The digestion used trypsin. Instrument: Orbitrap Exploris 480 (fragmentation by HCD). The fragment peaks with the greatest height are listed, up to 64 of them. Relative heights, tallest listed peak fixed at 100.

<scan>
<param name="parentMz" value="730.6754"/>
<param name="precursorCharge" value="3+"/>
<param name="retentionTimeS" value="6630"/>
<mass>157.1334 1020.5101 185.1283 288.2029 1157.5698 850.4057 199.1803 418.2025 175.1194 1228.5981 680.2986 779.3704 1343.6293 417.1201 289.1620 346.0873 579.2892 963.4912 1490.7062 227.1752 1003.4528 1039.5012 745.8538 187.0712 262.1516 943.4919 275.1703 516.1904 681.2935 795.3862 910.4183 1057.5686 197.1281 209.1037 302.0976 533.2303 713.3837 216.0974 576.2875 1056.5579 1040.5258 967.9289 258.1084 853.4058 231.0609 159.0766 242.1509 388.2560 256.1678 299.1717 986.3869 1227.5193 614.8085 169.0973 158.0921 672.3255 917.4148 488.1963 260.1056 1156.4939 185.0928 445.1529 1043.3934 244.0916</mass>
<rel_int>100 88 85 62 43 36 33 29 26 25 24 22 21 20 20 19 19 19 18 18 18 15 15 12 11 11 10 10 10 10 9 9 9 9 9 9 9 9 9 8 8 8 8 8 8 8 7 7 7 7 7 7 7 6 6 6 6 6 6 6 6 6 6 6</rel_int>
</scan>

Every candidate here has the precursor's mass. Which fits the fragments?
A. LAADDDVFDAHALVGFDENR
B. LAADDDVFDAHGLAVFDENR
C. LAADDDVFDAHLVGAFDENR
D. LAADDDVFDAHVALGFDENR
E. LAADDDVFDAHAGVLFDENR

The answer is LAADDDVFDAHGLAVFDENR, option B. Matched fragment ions of the b and y series: 20 for A, 24 for B, 20 for C, 21 for D and 20 for E.

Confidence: 99%
Fragment annotation:
157.13 → a2
158.09 → y1-NH3
159.08 → int AD-CO
175.12 → y1
185.13 → b2
187.07 → int AD
209.10 → int AH
216.10 → int EN-CO
231.06 → int DD
242.15 → int GLA
244.09 → int EN
256.17 → b3
258.11 → int AAD
289.16 → y2
302.10 → int ADD
346.09 → int DDD
418.20 → y3
533.23 → y4
579.29 → y10^2+
614.81 → y11^2+
672.33 → y12^2+
680.30 → y5
745.85 → y13^2+
779.37 → y6
795.39 → y14^2+
850.41 → y7
910.42 → y16^2+
963.49 → y8
967.93 → y17^2+
1003.45 → y18^2+
1020.51 → y9
1157.57 → y10
1227.52 → b12
1228.60 → y11
1343.63 → y12
1490.71 → y13